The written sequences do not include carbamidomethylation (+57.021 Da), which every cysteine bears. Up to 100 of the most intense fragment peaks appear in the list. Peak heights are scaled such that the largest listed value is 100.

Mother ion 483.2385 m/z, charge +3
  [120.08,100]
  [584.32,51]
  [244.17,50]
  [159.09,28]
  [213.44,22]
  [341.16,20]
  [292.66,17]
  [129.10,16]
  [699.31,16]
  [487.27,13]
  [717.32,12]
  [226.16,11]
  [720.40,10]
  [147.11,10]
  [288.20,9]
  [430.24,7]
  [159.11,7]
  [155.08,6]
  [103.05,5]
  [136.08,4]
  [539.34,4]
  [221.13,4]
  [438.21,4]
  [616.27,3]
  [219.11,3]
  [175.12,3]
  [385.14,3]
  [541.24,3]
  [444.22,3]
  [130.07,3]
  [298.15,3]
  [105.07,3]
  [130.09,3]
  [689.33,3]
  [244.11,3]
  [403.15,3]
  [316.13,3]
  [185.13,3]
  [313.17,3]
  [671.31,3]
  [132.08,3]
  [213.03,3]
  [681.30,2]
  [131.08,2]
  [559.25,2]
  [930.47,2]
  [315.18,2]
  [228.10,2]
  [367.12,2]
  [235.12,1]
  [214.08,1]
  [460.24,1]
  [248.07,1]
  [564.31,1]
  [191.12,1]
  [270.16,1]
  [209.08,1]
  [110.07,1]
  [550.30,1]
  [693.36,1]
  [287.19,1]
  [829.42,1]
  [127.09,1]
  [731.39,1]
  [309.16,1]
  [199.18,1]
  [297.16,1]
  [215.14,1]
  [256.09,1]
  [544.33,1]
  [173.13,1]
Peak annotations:
ion	m/z
y1 +K	147.11
y2 +P	244.17
y3 +W	430.24
y4 +G	487.27
y5 +P	584.32
y5^2+	292.66
y6 +F	731.39
b2 +KW	315.18
b3 +E	444.22
b4 +N(deam)	559.25
b5 +G	616.27
b6 +T	717.32
y1-18	129.10
y1-17	130.09
y2-18	226.16
b2-17	298.15
b4-18	541.24
b6-18	699.31
a2	287.19
a6	689.33
int(PG-28)	127.09
int(PG)	155.08
int(GW)	244.11
int(WE)	316.13
int(PGW)	341.16
int(EN(deam)GT)	403.15
int(PGWP)	438.21
immonium F	120.08
immonium W	159.09
Sequences that fit:
1. KWEN(deam)GTFPGWPK - 99%
PTMs: deamidation on N4
Formula: C70H94N16O18
Theoretical neutral mass: 1446.6932 Da
Matched intensity: 76%
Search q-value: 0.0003
From protein: Splicing factor 3A subunit 3 (SF3A3, Q12874)

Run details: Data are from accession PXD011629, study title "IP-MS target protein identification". Sample details: material: SDS-PAGE gel band of immunoprecipitate; treatment: immunoprecipitation with monoclonal antibody; extract: antibody pull-down, in-gel digest. The protein sample was treated with trypsin for digestion. MS/MS fragmentation: HCD.